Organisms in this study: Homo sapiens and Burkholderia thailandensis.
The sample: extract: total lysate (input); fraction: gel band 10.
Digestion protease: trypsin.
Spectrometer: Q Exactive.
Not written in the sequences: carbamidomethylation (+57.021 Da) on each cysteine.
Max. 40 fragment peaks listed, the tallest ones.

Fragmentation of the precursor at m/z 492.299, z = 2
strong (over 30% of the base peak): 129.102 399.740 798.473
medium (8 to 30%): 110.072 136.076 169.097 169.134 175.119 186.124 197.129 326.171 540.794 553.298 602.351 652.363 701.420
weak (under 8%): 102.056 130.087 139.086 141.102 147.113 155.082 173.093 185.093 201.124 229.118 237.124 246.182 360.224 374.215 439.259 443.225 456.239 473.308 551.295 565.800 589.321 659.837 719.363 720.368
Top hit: GKPVEINVK
How sure: 99%
Other possibilities: none close
Modifications: none; Molecular formula: C44H78N12O13; Share of listed intensity explained: 78%; Backbone bonds with an ion: 7 of 8; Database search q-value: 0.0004; Measured neutral mass: 982.583 Da; Residues whose order the peaks leave open: G1-K2
Marked peaks: 102.056: imm E | 129.102: y1-H2O | 130.087: y1-NH3 | 147.113: y1 | 169.097: b2-NH3 | 169.134: PV-CO internal | 186.124: b2 | 197.129: PV internal | 201.124: VE-CO internal | 229.118: VE internal | 246.182: y2 | 326.171: PVE internal | 360.224: y3 | 399.740: y7^2+ | 439.259: PVEI internal | 473.308: y4 | 553.298: PVEIN internal | 602.351: y5 | 652.363: PVEINV internal | 701.420: y6 | 798.473: y7